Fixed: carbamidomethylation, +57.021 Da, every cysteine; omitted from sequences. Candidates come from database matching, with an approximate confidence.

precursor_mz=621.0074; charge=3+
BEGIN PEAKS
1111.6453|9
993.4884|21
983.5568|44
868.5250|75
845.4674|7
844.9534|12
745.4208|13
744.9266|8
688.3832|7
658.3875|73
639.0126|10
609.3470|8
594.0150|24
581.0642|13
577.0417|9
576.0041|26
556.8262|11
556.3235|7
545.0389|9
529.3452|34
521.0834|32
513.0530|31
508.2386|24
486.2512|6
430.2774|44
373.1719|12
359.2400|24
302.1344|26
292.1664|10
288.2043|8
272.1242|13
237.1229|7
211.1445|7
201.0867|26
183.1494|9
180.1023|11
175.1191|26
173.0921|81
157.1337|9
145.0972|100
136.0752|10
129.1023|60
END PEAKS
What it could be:
* TAEALTYKDPIEVAALR (0.99)
Monoisotopic mass: 1859.9993 Da
Error: +0.6 ppm
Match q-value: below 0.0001
From protein: FAD/FMN-containing dehydrogenase (CCNA_03500, A0A0H3CD86)
Position in protein: 435-451
Protein's organism: Caulobacter vibrioides
Observed mass: 1860.000 Da
Order not shown by the fragments: T1-A2, T6-Y7, P10-I11
Assigned peaks: 145.0972 is a2; 173.0921 is b2; 868.5250 is y8; 658.3875 is y6; 983.5568 is y9; 430.2774 is y4; 529.3452 is y5; 175.1191 is y1; 302.1344 is b3; 201.0867 is internal AE; 508.2386 is internal TYKD; 359.2400 is y3; 993.4884 is b9; 272.1242 is internal AEA; 373.1719 is b4; 292.1664 is internal YK; 136.0752 is imm. Y; 183.1494 is internal PI-CO; 1111.6453 is y10; 288.2043 is y2; 744.9266 is y13^2; 688.3832 is y12^2; 556.3235 is y10^2; 211.1445 is internal PI; 486.2512 is b5

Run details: The origin of the sample is Caulobacter vibrioides. Sample details: strain: NA1000 derivative; material: cells; extract: anti-FLAG co-immunoprecipitation after formaldehyde crosslinking. Digest: trypsin. MS/MS on Q Exactive Plus, fragmentation by HCD.